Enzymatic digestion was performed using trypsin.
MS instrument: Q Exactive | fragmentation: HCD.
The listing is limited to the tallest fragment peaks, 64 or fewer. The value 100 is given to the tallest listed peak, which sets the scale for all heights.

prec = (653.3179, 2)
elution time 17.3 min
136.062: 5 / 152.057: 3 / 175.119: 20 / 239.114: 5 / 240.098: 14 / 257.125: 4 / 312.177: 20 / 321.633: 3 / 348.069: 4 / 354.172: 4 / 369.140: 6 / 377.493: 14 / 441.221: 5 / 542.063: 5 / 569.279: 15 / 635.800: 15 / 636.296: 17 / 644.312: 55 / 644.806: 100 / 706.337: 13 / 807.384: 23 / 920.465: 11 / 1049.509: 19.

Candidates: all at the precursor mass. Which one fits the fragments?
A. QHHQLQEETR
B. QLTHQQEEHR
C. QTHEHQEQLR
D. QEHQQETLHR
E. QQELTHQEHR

Answer: E, QQELTHQEHR.

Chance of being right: 0.99
Labelled peaks: 175.119 = y1, 312.177 = y2, 441.221 = y3, 569.279 = y4, 706.337 = y5, 807.384 = y6, 920.465 = y7, 1049.509 = y8, 257.125 = b2, 239.114 = b2-H2O, 240.098 = b2-NH3, 369.140 = b3-NH3, 644.312 = prec-H2O++, 644.806 = prec-NH3++